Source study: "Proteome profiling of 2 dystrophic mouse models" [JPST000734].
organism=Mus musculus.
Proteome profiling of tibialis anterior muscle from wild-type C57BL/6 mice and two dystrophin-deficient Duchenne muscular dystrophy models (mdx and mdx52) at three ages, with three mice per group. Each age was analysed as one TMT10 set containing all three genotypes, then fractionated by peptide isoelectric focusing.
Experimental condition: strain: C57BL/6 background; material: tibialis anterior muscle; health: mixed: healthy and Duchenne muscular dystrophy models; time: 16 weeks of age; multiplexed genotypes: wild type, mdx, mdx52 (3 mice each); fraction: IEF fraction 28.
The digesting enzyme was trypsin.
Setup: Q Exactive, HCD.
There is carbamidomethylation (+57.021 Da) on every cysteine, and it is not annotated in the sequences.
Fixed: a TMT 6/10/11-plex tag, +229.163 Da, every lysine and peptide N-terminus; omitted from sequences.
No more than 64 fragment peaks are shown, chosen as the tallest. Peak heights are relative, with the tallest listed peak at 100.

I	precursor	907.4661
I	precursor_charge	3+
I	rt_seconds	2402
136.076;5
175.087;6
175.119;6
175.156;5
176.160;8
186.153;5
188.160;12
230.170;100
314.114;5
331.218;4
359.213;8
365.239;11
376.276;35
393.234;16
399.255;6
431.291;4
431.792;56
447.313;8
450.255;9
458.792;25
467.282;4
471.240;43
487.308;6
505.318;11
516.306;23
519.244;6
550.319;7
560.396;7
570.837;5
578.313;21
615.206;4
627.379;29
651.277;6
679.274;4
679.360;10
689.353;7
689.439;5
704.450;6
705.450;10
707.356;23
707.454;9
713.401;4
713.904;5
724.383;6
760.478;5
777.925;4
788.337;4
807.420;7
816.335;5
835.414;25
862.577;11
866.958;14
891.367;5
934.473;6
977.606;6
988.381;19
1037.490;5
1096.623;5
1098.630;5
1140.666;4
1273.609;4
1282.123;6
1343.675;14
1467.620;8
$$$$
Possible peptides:
1) YGQEQW(ox)EEGDLYDKEK - 90%
Chemical formula: C113[13C]12H185N24[15N]3O40; Precursor mass error: +6.6 ppm; Matched intensity: 57%; Bond coverage: 14 of 15; From protein: Titin (Ttn, A2ASS6); Position in protein: 1690-1705; Organism: Mus musculus; Residues whose order the peaks leave open: G9-D10
Annotated peaks: y1 +K (376.276), y2 +E (505.318), y3 +K (862.577), y3++ (431.792), y4 +D (977.606), y5 +Y (1140.666), y5++ (570.837), y6++ +L (627.379), y8++ +GD (713.401), y9++ +E (777.925), b1 +Y (393.234), b2 +G (450.255), b3 +Q (578.313), b4 +E (707.356), b5 +Q (835.414), b6 +W(ox) (1037.490), b10 (1467.620), y2-H2O (487.308), y11-H2O++ (934.473), a1 (365.239), a3 (550.319), a4 (679.360), a5 (807.420), Y immonium (136.076), whole tag (230.170), y8++ 13C (713.904)